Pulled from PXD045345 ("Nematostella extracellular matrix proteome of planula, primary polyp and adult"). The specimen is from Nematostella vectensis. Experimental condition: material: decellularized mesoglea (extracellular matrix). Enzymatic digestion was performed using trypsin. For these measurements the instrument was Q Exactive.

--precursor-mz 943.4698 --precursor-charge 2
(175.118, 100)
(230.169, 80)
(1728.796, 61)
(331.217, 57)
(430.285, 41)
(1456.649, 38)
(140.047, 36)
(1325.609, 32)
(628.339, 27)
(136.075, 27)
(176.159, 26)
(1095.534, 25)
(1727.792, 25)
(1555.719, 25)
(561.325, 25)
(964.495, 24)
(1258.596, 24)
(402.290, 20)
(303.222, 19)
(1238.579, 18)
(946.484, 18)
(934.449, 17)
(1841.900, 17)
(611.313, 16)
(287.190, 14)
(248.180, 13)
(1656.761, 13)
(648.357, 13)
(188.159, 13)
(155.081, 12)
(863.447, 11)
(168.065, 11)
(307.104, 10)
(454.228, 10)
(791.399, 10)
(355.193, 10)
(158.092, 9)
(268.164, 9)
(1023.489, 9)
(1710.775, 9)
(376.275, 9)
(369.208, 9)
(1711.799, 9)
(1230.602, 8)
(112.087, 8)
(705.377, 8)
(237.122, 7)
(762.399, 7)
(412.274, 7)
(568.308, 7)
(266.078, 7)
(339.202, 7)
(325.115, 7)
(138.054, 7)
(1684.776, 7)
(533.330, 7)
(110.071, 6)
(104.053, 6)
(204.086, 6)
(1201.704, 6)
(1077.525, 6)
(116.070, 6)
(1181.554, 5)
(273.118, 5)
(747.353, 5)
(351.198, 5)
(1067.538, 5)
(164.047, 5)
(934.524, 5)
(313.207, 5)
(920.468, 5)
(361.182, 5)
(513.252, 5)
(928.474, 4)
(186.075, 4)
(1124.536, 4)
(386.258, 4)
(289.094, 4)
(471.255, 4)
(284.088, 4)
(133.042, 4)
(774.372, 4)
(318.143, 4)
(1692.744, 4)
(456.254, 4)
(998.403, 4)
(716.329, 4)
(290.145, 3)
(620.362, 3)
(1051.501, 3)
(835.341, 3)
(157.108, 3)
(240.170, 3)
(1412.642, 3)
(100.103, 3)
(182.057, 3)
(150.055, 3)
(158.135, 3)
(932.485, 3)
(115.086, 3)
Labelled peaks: y1 +R = 175.118; y2 +D = 290.145; y3 +A = 361.182; y6 +PGL = 628.339; y7 +Y = 791.399; y9 +TM = 1023.489; y10 +T = 1124.536; y11 +G = 1181.554; y12 +G = 1238.579; y13 +S = 1325.609; y14 +M = 1456.649; y15 +V = 1555.719; b1 +[TMT6plex]-T = 331.217; b2 +V = 430.285; b3 +M = 561.325; b4 +S = 648.357; b5 +G = 705.377; b6 +G = 762.399; b7 +T = 863.447; b8 +T = 964.495; b9 +M = 1095.534; b10 +Y = 1258.596; y1-H2O = 157.108; y1-NH3 = 158.092; y2-NH3 = 273.118; y4-H2O = 456.254; y6-NH3 = 611.313; y7-NH3 = 774.372; b2-H2O = 412.274; b8-H2O = 946.484; b9-H2O = 1077.525; a1 = 303.222; a2 = 402.290; a3 = 533.330; a4 = 620.362; a9 = 1067.538; a10 = 1230.602; int(PG) = 155.081; int(PGL) = 268.164; int(YPG) = 318.143; int(PGLA) = 339.202; int(PGLAD) = 454.228; imm(M) = 104.053; imm(R-NH3) = 112.087; imm(Y) = 136.075; whole tag = 230.169
Possible peptides:
1. [TMT6plex]-TVMSGGTTMYPGLADR [0.99]
Chemical formula: C77[13C]4H133N20[15N]O26S2 | Mass error: -1.4 ppm | Explained intensity: 63% | Backbone bonds with an ion: 13 of 15 | Protein: Actin (NEMVEDRAFT_v1g210933, A7SEA7) | Organism: Nematostella vectensis | Stretches of unproven order: P11-L13